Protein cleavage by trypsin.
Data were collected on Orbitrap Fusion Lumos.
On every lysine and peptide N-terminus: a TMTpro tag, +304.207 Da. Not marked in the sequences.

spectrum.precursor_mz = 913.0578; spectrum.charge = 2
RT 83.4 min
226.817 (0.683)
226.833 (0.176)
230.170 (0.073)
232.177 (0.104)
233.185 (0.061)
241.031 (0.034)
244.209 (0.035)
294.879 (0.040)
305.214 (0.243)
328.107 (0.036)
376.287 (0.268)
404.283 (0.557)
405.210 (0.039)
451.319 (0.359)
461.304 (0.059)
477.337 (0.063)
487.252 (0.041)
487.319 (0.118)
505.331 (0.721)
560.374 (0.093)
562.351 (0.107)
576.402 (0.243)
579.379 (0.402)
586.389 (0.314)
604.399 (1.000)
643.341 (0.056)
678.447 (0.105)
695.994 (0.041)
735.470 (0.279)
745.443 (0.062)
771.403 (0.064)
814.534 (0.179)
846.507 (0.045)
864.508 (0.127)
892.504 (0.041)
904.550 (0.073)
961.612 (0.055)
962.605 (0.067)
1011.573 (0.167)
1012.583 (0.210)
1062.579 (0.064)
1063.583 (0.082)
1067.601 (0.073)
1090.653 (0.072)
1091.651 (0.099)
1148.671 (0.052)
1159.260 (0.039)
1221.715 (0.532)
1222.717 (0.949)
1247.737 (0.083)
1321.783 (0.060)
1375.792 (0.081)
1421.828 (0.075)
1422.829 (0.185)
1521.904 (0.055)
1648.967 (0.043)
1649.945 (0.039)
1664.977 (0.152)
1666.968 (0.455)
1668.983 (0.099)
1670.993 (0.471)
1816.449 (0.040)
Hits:
* VTVPLFEGVQK	near certain
Modified residues: only the fixed ones | Chemical formula: C73[13C]14H143N15[15N]4O22 | Matched intensity: 57% | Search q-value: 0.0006 | Precursor neutral mass: 1824.101 Da
Interpreted peaks: 305.214 -> intact tag, 376.287 -> a1+, 404.283 -> b1+, 451.319 -> y1+, 477.337 -> a2+, 487.252 -> internal PLFE, 487.319 -> b2-H2O+, 505.331 -> b2+, 562.351 -> y2-NH3+, 576.402 -> a3+, 579.379 -> y2+, 586.389 -> b3-H2O+, 604.399 -> b3+, 643.341 -> internal PLFEGV, 678.447 -> y3+, 735.470 -> y4+, 814.534 -> b5+, 846.507 -> y5-H2O+, 864.508 -> y5+, 904.550 -> parent-NH3++, 961.612 -> b6+, 1011.573 -> y6+, 1012.583 -> y6+ isotope, 1090.653 -> b7+, 1221.715 -> y8+, 1421.828 -> y10+